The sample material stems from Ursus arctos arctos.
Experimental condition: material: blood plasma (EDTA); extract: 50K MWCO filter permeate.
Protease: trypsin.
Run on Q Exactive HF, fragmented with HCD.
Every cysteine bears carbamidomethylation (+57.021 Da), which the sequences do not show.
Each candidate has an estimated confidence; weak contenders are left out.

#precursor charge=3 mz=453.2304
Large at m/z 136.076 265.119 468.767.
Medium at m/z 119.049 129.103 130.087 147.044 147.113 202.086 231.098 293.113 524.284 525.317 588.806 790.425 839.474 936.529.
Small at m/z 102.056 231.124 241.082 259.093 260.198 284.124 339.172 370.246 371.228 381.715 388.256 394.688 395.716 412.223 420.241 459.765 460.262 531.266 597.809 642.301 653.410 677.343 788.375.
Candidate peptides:
1) YEEPGEKHQIK (99%)
Modifications: none
Cleavages seen: 9 of 10
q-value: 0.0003
Precursor neutral mass: 1356.669 Da
Assignments: 102.056 E immonium, 129.103 y1-H2O, 130.087 y1-NH3, 136.076 Y immonium, 147.113 y1, 231.098 internal EE-CO, 241.082 internal EE-H2O, 259.093 internal EE, 260.198 y2, 265.119 a2, 284.124 internal EPG, 293.113 b2, 370.246 y3-H2O, 371.228 y3-NH3, 388.256 y3, 412.223 internal PGEK, 420.241 y7^2+, 459.765 y8-H2O^2+, 468.767 y8^2+, 524.284 y9-H2O^2+, 525.317 y4, 588.806 y10-H2O^2+, 597.809 y10^2+, 653.410 y5, 839.474 y7, 936.529 y8